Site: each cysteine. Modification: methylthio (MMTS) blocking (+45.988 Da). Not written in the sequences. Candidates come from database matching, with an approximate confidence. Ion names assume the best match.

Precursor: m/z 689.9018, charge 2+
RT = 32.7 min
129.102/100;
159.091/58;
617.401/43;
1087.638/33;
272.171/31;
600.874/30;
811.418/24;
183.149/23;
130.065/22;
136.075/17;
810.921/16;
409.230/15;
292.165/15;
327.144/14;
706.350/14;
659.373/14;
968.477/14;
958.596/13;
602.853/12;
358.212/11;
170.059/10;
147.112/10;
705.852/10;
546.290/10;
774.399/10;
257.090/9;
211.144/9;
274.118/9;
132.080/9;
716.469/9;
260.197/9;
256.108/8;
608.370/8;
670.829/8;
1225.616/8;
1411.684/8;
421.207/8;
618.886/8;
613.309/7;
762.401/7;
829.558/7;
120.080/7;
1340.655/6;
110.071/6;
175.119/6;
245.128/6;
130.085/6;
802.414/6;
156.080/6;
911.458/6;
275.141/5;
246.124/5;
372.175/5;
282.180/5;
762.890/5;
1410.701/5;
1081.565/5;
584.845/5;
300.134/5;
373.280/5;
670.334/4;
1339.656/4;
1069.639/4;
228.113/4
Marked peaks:
y1: 147.11
y2: 260.20
y3: 373.28
y5: 617.40
y6: 716.47
y7: 829.56
y8: 958.60
y9: 1087.64
y10 2+: 608.37
b2: 292.17
b3: 421.21
b6: 762.40
y1-H2O: 129.10
y1-NH3: 130.09
b2-NH3: 275.14
PFL internal: 358.21
EEL internal: 372.18
immonium F: 120.08
immonium Y: 136.08
Putative IDs:
- YKEELVPFLLK 99%
Modified residues: none
Calculated monoisotopic mass: 1377.7908 Da
Precursor neutral mass: 1377.789 Da
Order not fixed by the main ion series: P7-F8

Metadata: The sample was sourced from Homo sapiens. Purified recombinant human LINE-1 ORF2p was cross-linked with the reagent BS3 to obtain distance restraints for structural modelling. Full-length ORF2p was cross-linked at different BS3 amounts or times. Recorded for this sample: material: purified full-length ORF2p protein; treatment: BS3 cross-linker. The peptides come from proteins digested with trypsin. MS2 spectra: HCD, acquired on Orbitrap Exploris 480.